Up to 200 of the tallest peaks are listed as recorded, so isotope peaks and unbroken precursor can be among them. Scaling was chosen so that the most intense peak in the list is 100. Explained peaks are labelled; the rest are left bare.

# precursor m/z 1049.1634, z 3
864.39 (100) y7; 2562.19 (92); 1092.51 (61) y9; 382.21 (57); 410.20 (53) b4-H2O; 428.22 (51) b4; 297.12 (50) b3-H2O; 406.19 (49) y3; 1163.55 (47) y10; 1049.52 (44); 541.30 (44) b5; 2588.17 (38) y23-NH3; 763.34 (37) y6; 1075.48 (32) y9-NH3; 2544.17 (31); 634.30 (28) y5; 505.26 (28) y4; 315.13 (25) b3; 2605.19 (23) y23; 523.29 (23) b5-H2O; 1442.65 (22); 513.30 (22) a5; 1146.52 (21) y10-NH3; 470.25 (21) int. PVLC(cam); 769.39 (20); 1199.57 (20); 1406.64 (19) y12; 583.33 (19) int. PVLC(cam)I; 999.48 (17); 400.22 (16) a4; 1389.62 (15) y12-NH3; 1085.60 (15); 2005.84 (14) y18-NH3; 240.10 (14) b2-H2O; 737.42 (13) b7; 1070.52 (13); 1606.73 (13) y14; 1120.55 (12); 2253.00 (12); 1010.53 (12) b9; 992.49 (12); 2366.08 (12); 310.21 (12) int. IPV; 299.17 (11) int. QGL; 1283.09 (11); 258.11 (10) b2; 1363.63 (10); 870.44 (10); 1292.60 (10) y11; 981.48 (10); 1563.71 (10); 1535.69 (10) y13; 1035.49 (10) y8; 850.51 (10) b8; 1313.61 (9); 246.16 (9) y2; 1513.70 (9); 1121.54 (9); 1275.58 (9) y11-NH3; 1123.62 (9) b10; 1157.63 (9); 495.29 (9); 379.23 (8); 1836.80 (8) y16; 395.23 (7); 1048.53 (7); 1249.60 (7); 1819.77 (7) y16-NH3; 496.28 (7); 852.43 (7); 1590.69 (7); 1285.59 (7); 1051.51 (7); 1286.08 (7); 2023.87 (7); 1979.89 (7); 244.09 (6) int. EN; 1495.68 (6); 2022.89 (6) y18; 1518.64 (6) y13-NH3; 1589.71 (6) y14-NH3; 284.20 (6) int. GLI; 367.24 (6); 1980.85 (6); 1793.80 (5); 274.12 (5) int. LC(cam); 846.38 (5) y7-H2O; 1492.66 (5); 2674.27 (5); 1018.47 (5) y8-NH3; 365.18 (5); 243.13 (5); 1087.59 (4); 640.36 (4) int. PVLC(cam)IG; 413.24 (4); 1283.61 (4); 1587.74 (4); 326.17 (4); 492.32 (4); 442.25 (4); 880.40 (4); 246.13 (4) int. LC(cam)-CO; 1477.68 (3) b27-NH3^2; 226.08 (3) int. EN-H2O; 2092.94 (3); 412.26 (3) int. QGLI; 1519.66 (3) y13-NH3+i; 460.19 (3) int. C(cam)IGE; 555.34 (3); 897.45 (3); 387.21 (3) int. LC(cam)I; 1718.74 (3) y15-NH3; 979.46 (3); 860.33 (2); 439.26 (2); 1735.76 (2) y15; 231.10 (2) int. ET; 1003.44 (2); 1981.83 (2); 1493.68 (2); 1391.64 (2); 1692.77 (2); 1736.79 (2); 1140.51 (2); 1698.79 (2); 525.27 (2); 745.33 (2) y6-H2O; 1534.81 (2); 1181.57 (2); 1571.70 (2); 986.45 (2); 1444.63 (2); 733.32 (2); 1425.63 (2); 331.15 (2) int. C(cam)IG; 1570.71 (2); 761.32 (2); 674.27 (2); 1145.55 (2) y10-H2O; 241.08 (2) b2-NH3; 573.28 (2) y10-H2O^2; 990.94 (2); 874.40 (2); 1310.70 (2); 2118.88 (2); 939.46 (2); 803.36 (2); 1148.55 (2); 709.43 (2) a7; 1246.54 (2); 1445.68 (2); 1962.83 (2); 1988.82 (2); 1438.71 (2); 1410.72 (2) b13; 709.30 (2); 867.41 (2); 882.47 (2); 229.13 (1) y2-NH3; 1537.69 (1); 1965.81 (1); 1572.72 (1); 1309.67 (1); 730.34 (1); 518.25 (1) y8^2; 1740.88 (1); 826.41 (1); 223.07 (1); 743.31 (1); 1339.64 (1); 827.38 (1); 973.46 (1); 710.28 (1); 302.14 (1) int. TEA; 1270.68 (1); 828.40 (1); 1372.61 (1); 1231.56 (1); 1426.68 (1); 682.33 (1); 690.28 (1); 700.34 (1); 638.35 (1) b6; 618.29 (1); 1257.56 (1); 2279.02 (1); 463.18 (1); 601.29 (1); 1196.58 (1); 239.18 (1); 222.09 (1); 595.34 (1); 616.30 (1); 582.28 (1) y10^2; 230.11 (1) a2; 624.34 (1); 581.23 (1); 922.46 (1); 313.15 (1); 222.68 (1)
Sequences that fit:
  EQGLIPVLC(cam)IGETEAENEAGK(carb)TEEVC(cam)AR	90%
PTMs: carbamidomethylation on C9, carbamylation on K21 and carbamidomethylation on C26; Formula: C129H213N37O50S2; Monoisotopic mass: 3144.4703 Da; Cleavages seen: 24 of 27; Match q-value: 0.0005; Source protein: Triosephosphate isomerase (tpiA, Q9Z6B9); Protein positions: 118-145; Organism: Enterobacter cloacae; Observed mass: 3144.468 Da; Order not shown by the fragments: E1-Q2, G11-E12, A27-R28

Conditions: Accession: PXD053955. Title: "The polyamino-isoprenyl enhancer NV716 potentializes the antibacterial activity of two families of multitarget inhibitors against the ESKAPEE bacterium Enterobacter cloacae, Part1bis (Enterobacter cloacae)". Source organism: Enterobacter cloacae. Sample conditions: strain: ATCC 23355; material: cell lysate; extract: streptavidin enrichment of click-labelled proteins. Proteolytic enzyme: trypsin. Run on Q Exactive Plus. Note that fragments of known charge are reported as if singly charged.